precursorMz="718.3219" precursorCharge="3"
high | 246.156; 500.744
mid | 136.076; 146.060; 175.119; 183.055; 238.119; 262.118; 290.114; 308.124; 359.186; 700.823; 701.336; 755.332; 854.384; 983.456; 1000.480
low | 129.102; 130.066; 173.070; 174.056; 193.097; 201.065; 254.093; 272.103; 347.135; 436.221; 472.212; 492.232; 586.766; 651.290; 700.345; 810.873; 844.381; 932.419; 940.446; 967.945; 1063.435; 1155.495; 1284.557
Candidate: W[+31.9898]AGVSGYVEGDPADAERDAR [90%]
Mods: dioxidation on W1
Chemical formula: C90H133N27O35
Theoretical neutral mass: 2151.9457 Da
Precursor error: -0.9 ppm
Share of listed intensity explained: 68%
Backbone bonds with an ion: 12 of 19
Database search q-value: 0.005
Neutral mass: 2151.944 Da
Fragment annotation: 175.12: y1 | 246.16: y2 | 359.19: y6 2+ | 1000.48: y9 | 500.74: y9 2+ | 586.77: y11 2+ | 651.29: y12 2+ | 700.82: y13 2+ | 810.87: y15 2+ | 854.38: y16 2+ | 932.42: y18 2+ | 967.95: y19 2+ | 290.11: b2 | 347.14: b3 | 983.46: y9-NH3 | 492.23: y9-NH3 2+ | 1155.50: y11-NH3 | 272.10: b2-H2O | 262.12: a2 | 308.12: internal-SGY | 472.21: internal-DAER | 136.08: imm(Y)

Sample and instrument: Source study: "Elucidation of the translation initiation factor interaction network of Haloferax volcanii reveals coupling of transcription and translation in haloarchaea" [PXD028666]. Taxonomy: Haloferax volcanii. Sample conditions: material: cytoplasmic extract, nickel affinity eluate; extract: His6-tag co-affinity isolation, tryptic digest. The enzyme used for digestion was trypsin. The peptide ions were fragmented by HCD; the mass spectrometer was LTQ Orbitrap Velos.